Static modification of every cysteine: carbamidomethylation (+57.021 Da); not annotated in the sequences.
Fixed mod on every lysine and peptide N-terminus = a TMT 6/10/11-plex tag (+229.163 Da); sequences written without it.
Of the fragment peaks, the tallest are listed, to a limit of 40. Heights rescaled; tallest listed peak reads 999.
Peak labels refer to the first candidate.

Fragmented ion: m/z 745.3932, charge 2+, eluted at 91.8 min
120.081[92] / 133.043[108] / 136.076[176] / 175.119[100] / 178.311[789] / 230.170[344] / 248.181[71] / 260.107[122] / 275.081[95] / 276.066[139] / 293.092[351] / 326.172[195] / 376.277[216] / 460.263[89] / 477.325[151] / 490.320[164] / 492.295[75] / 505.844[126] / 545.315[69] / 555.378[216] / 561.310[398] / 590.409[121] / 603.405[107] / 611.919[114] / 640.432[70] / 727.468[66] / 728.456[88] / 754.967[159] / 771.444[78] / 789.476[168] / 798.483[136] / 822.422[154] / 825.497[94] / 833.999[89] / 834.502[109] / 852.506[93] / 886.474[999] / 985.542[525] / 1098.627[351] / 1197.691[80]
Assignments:
mz,ion
133.043,imm. C(cam)
230.170,cleaved tag
275.081,y2-18
276.066,y2-17
293.092,y2
326.172,int. PLD
460.263,b2
561.310,b3
771.444,b5
886.474,b6
985.542,b7
1098.627,b8
1197.691,b9
Best match: TETPLDVLVCN
Posterior probability: 0.99
Molecular formula: C61[13C]4H109N14[15N]O22S
Calculated monoisotopic mass: 1488.7697 Da
Precursor mass error: +1.4 ppm
Explained intensity: 49%
Cleavages seen: 7 of 10
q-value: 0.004
Measured neutral mass: 1488.772 Da
Specificity: one end was not made by the enzyme
Residues the ladder does not order: T1-E2, P4-L5, C10-N11

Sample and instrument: Sampled organism(s): Arabidopsis thaliana. Sample details: strain: Col-4; material: seedlings; genotype: wild type; medium: half-strength Murashige and Skoog, 1% sucrose, agar; fraction: 5. Enzyme used for proteolysis: trypsin. Spectra were recorded on Orbitrap Fusion Lumos using HCD fragmentation.